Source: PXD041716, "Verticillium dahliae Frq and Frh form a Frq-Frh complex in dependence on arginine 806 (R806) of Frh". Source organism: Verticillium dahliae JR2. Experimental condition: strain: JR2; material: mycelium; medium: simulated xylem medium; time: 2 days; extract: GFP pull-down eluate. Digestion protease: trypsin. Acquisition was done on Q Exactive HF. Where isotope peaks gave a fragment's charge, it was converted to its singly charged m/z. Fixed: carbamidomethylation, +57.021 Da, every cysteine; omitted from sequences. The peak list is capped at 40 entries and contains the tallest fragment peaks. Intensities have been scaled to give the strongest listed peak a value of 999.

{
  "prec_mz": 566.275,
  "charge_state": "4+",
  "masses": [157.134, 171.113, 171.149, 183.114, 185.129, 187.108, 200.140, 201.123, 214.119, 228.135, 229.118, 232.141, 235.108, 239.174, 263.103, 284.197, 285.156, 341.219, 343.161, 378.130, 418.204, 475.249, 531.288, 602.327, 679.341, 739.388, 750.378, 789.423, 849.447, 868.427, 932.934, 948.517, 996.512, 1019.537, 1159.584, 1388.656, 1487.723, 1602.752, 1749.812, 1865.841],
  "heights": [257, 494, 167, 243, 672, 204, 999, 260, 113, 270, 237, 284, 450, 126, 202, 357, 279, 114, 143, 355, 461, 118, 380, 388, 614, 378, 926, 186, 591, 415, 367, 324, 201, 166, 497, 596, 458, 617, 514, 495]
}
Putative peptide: AVNIDFDVNDYKEHAIGEGR
Assignment confidence: near certain, 99%
Modifications: none; Calculated monoisotopic mass: 2261.0713 Da; Explained intensity: 69%; Bond coverage: 15 of 19; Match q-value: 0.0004; Observed mass: 2261.071 Da
Matched peaks: {"internal NI-CO": 200.140, "internal AI": 185.129, "y14": 1602.752, "y12": 1388.656, "y15": 1749.812, "y10": 1159.584, "b2": 171.113, "y4": 418.204, "y13": 1487.723, "internal DF-CO": 235.108, "y8": 868.427, "y6": 602.327, "y5": 531.288, "y7": 739.388, "y16++": 932.934, "internal DFD": 378.130, "y2": 232.141, "b3": 285.156, "internal NI": 228.135, "internal ID-CO": 201.123, "internal AI-CO": 157.134, "internal ID": 229.118, "internal DF": 263.103, "y9": 996.512, "internal NID": 343.161, "internal VN": 214.119}